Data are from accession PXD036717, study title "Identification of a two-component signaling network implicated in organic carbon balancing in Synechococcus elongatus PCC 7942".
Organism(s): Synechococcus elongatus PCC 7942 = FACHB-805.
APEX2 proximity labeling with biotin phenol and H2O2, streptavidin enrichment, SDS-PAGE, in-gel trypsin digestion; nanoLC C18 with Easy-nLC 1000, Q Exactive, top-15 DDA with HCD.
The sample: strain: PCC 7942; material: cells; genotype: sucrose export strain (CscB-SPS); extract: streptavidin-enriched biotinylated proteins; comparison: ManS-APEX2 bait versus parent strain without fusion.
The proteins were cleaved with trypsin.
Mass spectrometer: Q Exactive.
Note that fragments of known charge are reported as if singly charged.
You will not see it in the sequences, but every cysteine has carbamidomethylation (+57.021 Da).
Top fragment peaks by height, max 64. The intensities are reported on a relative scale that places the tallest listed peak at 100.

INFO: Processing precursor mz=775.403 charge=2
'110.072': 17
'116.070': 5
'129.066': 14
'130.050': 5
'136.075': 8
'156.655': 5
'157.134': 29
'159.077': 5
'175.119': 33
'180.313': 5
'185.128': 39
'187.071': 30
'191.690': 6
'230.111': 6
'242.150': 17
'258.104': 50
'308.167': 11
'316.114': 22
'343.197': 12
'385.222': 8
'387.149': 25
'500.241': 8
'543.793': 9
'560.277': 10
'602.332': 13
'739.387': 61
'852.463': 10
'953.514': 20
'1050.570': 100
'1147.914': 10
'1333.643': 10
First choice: IAGEEPTIHNAIER
Assignment confidence: confident
Runners-up: -
Modifications: none | Chemical formula: C66H108N20O23 | Theoretical neutral mass: 1548.7896 Da | Matched intensity: 74% | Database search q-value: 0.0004 | From protein: Band 7 protein (SEA0027, Q54704) | Location: 105-118 | Neutral mass: 1548.791 Da
Assigned peaks: imm H = 110.072 | int AG = 129.066 | a2 = 157.134 | int GE-CO = 159.077 | y1 = 175.119 | b2 = 185.128 | int GE = 187.071 | b3 = 242.150 | int GEE = 316.114 | int AGEE = 387.149 | b5 = 500.241 | y5 = 602.332 | y6 = 739.387 | y7 = 852.463 | y8 = 953.514 | y9 = 1050.570